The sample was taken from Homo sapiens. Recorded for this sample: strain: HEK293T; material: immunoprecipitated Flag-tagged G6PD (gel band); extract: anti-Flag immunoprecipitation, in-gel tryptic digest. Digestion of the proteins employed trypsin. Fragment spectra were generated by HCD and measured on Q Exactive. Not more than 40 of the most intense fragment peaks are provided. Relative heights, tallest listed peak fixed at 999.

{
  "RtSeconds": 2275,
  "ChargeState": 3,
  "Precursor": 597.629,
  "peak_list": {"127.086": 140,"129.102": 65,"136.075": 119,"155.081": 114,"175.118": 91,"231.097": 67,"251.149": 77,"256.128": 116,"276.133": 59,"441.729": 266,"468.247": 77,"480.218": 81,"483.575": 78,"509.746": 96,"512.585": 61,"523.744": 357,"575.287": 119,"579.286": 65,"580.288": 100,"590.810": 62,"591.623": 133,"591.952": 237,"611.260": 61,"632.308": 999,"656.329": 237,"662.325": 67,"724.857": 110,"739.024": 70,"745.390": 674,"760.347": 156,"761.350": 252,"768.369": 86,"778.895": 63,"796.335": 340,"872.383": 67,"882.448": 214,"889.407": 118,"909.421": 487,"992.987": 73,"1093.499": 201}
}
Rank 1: [+27.9949]-LNSHMNALHLGSQANR
Match confidence: favoured, 80%
Runners-up: none
Neutral mass: 1789.865 Da
Marked peaks: 175.118 = y1 | 251.149 = internal LH | 256.128 = b2 | 441.729 = y8++ | 480.218 = b4 | 483.575 = y13+++ | 512.585 = y14+++ | 523.744 = b9++ | 575.287 = y5 | 580.288 = b10++ | 590.810 = y11++ | 591.623 = p-H2O+++ | 591.952 = p-NH3+++ | 611.260 = b5 | 632.308 = y6 | 656.329 = y12++ | 724.857 = y13++ | 745.390 = y7 | 768.369 = y14++ | 796.335 = b7 | 882.448 = y8 | 909.421 = b8